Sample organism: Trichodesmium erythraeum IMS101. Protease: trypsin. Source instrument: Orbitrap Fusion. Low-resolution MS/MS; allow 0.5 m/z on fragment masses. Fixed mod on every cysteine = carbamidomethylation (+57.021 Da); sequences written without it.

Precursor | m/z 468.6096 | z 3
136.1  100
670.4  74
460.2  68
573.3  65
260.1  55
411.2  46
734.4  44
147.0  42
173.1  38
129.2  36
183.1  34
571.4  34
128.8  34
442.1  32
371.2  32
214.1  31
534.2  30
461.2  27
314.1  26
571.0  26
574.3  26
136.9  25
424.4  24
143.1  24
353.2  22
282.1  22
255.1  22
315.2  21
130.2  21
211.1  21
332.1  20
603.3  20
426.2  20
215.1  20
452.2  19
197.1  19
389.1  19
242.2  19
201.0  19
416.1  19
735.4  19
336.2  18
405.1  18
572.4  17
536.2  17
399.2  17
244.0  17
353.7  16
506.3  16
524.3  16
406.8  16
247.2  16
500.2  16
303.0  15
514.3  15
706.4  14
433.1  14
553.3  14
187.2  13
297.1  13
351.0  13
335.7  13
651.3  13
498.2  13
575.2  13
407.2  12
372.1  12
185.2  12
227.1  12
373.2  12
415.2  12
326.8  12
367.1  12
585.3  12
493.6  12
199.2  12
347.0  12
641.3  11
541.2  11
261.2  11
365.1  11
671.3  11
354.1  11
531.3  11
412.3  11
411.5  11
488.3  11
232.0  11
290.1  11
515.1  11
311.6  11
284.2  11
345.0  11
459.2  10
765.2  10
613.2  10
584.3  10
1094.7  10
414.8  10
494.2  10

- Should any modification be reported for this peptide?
  None to report.

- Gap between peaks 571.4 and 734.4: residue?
  The spacing comes out at 163.0. That corresponds to tyrosine (Y), residue mass 163.1.

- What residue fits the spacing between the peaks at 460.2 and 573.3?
  The residue matching the gap of 113.1 is leucine or isoleucine (L/I), residue mass 113.1.

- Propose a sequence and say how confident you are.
  TVKLEYPLAELK (confidence 0.99)

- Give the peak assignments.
  136.1 -> Y immonium, 147.0 -> y1, 173.1 -> a2, 183.1 -> b2-H2O, 201.0 -> b2, 260.1 -> y2, 335.7 -> y6^2, 371.2 -> y3-H2O, 416.1 -> b7^2, 460.2 -> y4, 461.2 -> y4+i, 553.3 -> b5-H2O, 571.4 -> b5, 573.3 -> y5, 574.3 -> y5+i, 670.4 -> y6, 671.3 -> y6+i, 734.4 -> b6, 735.4 -> b6+i